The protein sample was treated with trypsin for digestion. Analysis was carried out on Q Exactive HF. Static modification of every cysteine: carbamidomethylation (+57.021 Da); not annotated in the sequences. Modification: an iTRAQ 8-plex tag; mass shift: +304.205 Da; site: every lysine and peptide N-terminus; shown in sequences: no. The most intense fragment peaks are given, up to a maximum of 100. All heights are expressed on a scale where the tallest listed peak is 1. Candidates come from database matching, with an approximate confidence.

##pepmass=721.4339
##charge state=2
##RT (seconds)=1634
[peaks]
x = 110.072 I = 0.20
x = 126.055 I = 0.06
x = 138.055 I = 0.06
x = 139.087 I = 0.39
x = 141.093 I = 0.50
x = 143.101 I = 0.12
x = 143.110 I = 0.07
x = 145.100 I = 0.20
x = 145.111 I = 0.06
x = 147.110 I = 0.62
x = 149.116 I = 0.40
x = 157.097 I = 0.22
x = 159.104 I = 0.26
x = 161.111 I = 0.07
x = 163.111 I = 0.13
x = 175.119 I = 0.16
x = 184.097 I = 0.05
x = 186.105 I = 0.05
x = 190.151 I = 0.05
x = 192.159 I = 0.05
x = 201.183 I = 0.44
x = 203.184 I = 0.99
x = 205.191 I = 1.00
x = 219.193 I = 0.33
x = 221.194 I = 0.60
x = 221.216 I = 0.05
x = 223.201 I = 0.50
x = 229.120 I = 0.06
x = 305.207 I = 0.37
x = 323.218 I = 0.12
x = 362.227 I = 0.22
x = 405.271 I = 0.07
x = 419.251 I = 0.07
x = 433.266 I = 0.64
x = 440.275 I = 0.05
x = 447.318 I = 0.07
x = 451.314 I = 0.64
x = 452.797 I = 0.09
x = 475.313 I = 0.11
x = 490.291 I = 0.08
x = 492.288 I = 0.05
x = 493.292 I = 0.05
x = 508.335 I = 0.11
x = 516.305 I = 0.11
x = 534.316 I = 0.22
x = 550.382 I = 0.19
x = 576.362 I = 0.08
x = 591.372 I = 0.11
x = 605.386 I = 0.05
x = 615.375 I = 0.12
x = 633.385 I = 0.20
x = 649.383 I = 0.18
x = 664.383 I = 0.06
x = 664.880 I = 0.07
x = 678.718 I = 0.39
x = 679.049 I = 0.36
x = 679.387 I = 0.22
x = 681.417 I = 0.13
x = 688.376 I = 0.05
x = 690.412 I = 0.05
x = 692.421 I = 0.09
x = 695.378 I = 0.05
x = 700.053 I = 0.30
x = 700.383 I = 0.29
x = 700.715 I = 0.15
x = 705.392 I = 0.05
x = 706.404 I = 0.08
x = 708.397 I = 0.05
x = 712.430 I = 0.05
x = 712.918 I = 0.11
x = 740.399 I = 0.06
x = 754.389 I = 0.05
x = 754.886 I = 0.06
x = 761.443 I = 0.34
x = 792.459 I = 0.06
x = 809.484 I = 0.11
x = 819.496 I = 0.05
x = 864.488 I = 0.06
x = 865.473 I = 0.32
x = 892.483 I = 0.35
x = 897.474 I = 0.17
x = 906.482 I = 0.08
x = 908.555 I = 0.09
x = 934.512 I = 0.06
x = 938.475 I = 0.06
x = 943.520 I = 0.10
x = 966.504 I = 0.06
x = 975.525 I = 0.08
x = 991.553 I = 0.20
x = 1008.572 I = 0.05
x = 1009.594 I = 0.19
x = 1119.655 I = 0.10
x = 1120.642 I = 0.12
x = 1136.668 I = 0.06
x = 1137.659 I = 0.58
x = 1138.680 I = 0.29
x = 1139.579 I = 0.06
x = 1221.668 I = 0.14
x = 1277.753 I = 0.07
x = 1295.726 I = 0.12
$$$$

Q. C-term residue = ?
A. That is lysine (K).

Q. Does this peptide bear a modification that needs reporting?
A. Negative.

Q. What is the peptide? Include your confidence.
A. QTVQMVK
Posterior probability: 0.99

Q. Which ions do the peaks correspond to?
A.
m/z 451.314: y1
m/z 550.382: y2
m/z 681.417: y3
m/z 809.484: y4
m/z 908.555: y5
m/z 1009.594: y6
m/z 433.266: b1
m/z 534.316: b2
m/z 633.385: b3
m/z 761.443: b4
m/z 892.483: b5
m/z 991.553: b6
m/z 792.459: y4-NH3
m/z 516.305: b2-H2O
m/z 615.375: b3-H2O
m/z 405.271: a1
m/z 605.386: a3
m/z 864.488: a5
m/z 712.430: precursor-H2O^2
m/z 712.918: precursor-NH3^2

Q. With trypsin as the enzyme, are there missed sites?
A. There are none.

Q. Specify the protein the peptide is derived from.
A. Sphingomyelin phosphodiesterase B (C7M84_008974, A0A3R7QMX9), residues 102 to 108.

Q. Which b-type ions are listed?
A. b1, b2, b3, b4, b5 and b6.